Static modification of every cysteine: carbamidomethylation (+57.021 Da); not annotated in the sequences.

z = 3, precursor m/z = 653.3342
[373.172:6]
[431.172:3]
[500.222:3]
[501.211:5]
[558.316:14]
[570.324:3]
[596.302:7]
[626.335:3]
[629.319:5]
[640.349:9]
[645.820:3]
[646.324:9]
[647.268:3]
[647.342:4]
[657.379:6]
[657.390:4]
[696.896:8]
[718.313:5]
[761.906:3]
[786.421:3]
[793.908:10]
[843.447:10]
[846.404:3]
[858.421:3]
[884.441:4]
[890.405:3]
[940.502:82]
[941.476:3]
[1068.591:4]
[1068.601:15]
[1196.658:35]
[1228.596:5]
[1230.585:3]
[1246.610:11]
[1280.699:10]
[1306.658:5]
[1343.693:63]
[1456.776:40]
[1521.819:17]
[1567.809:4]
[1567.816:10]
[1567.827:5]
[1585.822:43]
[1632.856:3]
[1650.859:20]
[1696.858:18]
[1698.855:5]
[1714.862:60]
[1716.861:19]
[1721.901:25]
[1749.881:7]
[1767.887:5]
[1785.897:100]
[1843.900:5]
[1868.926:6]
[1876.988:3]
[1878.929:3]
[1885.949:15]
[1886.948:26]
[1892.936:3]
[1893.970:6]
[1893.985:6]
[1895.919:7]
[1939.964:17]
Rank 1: ATAEELM[+15.9949]GAKPGEVFVHR (confidence 99%)
Chemical formula: C85H136N24O27S
Precursor error: +4.1 ppm
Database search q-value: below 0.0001
Observed mass: 1956.981 Da
Residues the ladder does not order: F15-R18
Peaks accounted for:
[373.172:6] "b4"
[431.172:3] "unassigned"
[500.222:3] "unassigned"
[501.211:5] "unassigned"
[558.316:14] "y4"
[570.324:3] "y10 2+"
[596.302:7] "unassigned"
[626.335:3] "unassigned"
[629.319:5] "unassigned"
[640.349:9] "unassigned"
[645.820:3] "unassigned"
[646.324:9] "unassigned"
[647.268:3] "unassigned"
[647.342:4] "unassigned"
[657.379:6] "y5"
[657.390:4] "unassigned"
[696.896:8] "unassigned"
[718.313:5] "unassigned"
[761.906:3] "unassigned"
[786.421:3] "y6"
[793.908:10] "unassigned"
[843.447:10] "y7"
[846.404:3] "unassigned"
[858.421:3] "unassigned"
[884.441:4] "y16-H2O 2+"
[890.405:3] "unassigned"
[940.502:82] "y8"
[941.476:3] "unassigned"
[1068.591:4] "y9"
[1068.601:15] "unassigned"
[1196.658:35] "y11"
[1228.596:5] "unassigned"
[1230.585:3] "unassigned"
[1246.610:11] "unassigned"
[1280.699:10] "unassigned"
[1306.658:5] "unassigned"
[1343.693:63] "y12"
[1456.776:40] "y13"
[1521.819:17] "y14-CH4SO"
[1567.809:4] "y14-H2O"
[1567.816:10] "unassigned"
[1567.827:5] "unassigned"
[1585.822:43] "y14"
[1632.856:3] "unassigned"
[1650.859:20] "y15-CH4SO"
[1696.858:18] "y15-H2O"
[1698.855:5] "unassigned"
[1714.862:60] "y15"
[1716.861:19] "unassigned"
[1721.901:25] "y16-CH4SO"
[1749.881:7] "unassigned"
[1767.887:5] "y16-H2O"
[1785.897:100] "y16"
[1843.900:5] "unassigned"
[1868.926:6] "y17-H2O"
[1876.988:3] "unassigned"
[1878.929:3] "unassigned"
[1885.949:15] "unassigned"
[1886.948:26] "y17"
[1892.936:3] "unassigned"
[1893.970:6] "unassigned"
[1893.985:6] "unassigned"
[1895.919:7] "unassigned"
[1939.964:17] "unassigned"

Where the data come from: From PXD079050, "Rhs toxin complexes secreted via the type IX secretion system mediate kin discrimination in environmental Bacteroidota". Material from Chryseobacterium nematophagum was analysed. Conditions of this sample: material: culture supernatant (secreted proteins); genotype: wild type; time: overnight culture; extract: TCA precipitation. Enzymatic digestion was performed using trypsin. MS used: timsTOF HT.